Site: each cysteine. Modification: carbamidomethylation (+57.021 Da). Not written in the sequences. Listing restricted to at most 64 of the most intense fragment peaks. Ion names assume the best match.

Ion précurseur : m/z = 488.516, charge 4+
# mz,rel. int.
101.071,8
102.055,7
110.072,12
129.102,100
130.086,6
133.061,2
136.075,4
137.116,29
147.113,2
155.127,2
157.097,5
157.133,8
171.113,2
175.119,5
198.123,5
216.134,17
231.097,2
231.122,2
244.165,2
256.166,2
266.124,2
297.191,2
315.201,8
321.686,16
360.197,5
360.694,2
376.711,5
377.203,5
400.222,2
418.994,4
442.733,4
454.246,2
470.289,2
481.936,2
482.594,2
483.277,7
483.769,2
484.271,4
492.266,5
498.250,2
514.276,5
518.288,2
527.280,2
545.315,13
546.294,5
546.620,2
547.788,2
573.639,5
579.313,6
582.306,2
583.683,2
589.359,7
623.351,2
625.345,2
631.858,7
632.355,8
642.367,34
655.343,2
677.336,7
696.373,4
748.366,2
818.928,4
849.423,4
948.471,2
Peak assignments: 101.071 is Imm-Q; 102.055 is Imm-E; 110.072 is Imm-H; 129.102 is y(1)-H2O; 130.086 is y(1)-NH3; 147.113 is y(1); 198.123 is b(2)-H2O; 216.134 is b(2); 297.191 is b(3)-H2O; 315.201 is b(3); 321.686 is y(7)²⁺; 377.203 is y(8)-NH3²⁺; 454.246 is y(9)²⁺; 514.276 is b(10)-NH3²⁺; 518.288 is y(10)²⁺; 527.280 is y(15)³⁺; 545.315 is y(6); 546.294 is y(16)³⁺; 579.313 is y(17)³⁺; 582.306 is b(11)-H2O²⁺; 623.351 is y(12)-NH3²⁺; 625.345 is y(7)-NH3; 631.858 is y(12)²⁺; 632.355 is y(12)²⁺ isotope; 642.367 is y(7); 655.343 is b(12)²⁺; 696.373 is y(13)²⁺; 818.928 is y(16)²⁺
Potential peptides:
#1 SKVGSTENIKHQPGGGRAK	99%
PTMs: none | Chemical formula: C81H139N29O27 | Calculated monoisotopic mass: 1950.0395 Da | Intensity explained: 66% | Bond coverage: 10 of 18 | Order taken from the database: S1-K2, S5-T6, N8-I9, H11-Q12, G14-A18

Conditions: Species: Homo sapiens. The sample: material: cell lysate; method: SILAC, Q Exactive; silac pair: MCF-10A vs MCF-7. Digested with trypsin. Ions fragmented via HCD.